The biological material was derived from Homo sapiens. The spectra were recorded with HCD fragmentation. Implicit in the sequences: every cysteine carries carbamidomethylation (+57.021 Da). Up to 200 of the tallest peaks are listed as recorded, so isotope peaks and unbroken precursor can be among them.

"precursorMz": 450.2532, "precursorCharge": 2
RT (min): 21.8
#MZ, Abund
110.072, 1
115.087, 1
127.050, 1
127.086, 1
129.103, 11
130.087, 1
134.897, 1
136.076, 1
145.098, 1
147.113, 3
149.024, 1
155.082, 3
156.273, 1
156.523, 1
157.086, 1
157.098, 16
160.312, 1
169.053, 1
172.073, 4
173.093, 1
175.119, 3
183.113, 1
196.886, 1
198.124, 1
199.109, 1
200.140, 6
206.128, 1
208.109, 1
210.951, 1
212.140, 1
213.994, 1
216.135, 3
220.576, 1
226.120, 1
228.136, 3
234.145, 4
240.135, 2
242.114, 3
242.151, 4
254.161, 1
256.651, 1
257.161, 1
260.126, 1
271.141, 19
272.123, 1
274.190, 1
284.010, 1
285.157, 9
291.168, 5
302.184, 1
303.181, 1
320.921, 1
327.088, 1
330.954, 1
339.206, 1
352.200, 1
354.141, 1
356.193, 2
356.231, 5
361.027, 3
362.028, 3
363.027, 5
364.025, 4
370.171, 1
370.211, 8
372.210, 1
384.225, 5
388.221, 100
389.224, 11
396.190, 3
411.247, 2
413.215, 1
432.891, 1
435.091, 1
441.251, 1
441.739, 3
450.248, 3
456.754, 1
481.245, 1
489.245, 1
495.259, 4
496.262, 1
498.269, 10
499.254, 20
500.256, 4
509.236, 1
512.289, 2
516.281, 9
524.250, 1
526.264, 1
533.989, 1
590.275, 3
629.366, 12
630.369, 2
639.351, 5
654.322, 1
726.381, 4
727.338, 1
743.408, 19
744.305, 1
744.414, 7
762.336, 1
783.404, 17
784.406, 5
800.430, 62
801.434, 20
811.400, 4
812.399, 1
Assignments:
127.086: PG-CO internal
129.103: a2
130.087: y1-NH3
147.113: y1
155.082: PG internal
157.098: b2
172.073: GN internal
198.124: QP-CO internal
200.140: NL-CO internal
216.135: y2-H2O
226.120: QP internal
228.136: NL internal
234.145: y2
242.114: PGS internal
242.151: LQ internal
271.141: b3
285.157: GNL internal
291.168: y3
339.206: LQP internal
356.193: NLQ internal
356.231: a4
370.171: QPGS internal
370.211: y4-H2O
372.210: y7++
384.225: b4
388.221: y4
389.224: y4 isotope
413.215: GNLQ internal
441.251: precursor-H2O++
441.739: precursor-NH3++
495.259: b5-NH3
496.262: b5-NH3 isotope
498.269: y5-H2O
499.254: y5-NH3
500.256: y5-NH3 isotope
512.289: b5
516.281: y5
629.366: y6
630.369: y6 isotope
726.381: y7-NH3
743.408: y7
744.414: y7 isotope
783.404: y8-NH3
784.406: y8-NH3 isotope
800.430: y8
801.434: y8 isotope
Candidate peptides: {"VGNLQPGSK": "99%"}
Elemental formula: C38H66N12O13
Calculated mass: 898.4872 Da
Precursor mass error: +5.1 ppm
Bonds covered: 8 of 8
Protein's organism: Homo sapiens